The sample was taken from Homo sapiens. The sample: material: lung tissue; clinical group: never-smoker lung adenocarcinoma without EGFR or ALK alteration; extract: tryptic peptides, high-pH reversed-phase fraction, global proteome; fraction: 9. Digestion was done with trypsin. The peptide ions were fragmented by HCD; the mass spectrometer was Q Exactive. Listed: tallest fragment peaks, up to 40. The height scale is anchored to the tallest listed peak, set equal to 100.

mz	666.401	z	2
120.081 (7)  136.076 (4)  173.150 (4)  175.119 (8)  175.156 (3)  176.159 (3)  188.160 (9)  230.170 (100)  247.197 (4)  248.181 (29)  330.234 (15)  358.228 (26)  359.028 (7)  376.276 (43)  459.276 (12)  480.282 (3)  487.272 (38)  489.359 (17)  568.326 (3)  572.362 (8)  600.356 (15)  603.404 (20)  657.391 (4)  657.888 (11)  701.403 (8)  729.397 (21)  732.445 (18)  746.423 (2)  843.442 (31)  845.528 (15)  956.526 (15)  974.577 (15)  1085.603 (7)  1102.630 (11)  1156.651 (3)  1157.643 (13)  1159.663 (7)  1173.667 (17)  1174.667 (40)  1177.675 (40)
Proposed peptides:
  [TMT6plex]-QEIENLK[TMT6plex] 50%
  [TMT6plex]-QELENLK[TMT6plex] 50%
These differ only by I and L, which have the same mass.
Interpreted peaks (top candidate): intact tag = 230.17, a1 = 330.23, b1 = 358.23, y1 = 376.28, a2 = 459.28, b2 = 487.27, y2 = 489.36, a3 = 572.36, b3 = 600.36, y3 = 603.40, precursor-H2O++ = 657.39, precursor-NH3++ = 657.89, a4 = 701.40, b4 = 729.40, y4 = 732.45, b5 = 843.44, y5 = 845.53, b6 = 956.53, y6 = 974.58